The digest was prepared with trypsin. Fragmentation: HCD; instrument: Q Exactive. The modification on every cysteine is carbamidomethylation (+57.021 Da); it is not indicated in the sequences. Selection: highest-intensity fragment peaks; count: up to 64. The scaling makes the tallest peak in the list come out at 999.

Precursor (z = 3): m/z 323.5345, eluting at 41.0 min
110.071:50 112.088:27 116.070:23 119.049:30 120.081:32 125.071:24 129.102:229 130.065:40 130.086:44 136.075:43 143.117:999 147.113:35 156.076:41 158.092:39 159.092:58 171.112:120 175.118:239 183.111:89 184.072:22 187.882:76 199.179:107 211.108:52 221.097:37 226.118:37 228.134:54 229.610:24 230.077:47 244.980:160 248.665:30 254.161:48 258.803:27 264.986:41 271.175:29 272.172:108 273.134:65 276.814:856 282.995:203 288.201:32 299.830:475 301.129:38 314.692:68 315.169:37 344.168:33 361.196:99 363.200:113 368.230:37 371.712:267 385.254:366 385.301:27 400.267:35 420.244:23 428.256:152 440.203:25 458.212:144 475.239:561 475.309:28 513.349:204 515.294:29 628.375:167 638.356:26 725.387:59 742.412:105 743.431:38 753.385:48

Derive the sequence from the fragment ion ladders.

Precursor: m/z 323.5345; charge: 3+; neutral mass: 967.582 Da.

Reading from the C-terminal end, the y series starts at water plus a proton (19.018):
y2 288.201: +269.183 = a gap (could be L/I + R, in either order)
y3 385.254: +97.053 = P
y4 513.349: +128.095 = K
y5 628.375: +115.026 = D
y6 742.412: +114.037 = N
Beyond the last y ion, up to the whole peptide (MH+): 226.18 = a mass that would fit L/I + L/I

Combined: [gap 226.18]NDKP[gap 269.183]. These steps give only the mass of each gap.

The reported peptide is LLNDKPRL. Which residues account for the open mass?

The gap of 226.18 is LL, calculated 226.168.
The gap of 269.183 is RL, calculated 269.185.
The whole peptide comes to 967.581 Da, against 967.582 measured.

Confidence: secure
Fragment matches:
288.201	y2
385.254	y3
513.349	y4
628.375	y5
314.692	y5^2+
742.412	y6
371.712	y6^2+
428.256	y7^2+
271.175	y2-NH3
368.230	y3-NH3
248.665	y4-NH3^2+
725.387	y6-NH3
363.200	y6-NH3^2+
199.179	a2
112.088	R-NH3 immonium